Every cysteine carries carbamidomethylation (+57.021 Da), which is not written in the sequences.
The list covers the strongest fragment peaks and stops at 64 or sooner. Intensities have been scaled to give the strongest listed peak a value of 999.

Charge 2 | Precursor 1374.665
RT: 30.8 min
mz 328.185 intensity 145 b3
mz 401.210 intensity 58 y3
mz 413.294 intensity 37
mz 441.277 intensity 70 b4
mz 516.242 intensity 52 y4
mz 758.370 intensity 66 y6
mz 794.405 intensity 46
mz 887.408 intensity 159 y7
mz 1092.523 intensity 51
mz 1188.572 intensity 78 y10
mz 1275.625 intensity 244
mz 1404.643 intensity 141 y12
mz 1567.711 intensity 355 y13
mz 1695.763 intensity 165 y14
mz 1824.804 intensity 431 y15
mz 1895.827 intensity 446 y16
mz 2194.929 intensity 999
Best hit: IDVLINNAAEQYESSTIEEIDEPR
Confidence: very strong
Lower-ranked matches: none
Chemical formula: C117H186N30O46 | Theoretical neutral mass: 2747.3137 Da | Intensity explained: 61% | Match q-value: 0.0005 | Stretches of unproven order: I1-V3, I5-A8, E13-S14, S15-I17, E19-I20, E22-R24

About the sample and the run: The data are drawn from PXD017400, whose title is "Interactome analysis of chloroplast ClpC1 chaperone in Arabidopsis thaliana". The specimen is from Arabidopsis thaliana. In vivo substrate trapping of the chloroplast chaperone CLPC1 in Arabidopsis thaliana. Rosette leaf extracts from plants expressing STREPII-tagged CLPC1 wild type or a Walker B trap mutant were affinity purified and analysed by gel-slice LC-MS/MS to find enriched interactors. Sample conditions: material: rosette leaf, StrepTactin affinity eluate. The sample was digested using trypsin. Instrument = Q Exactive.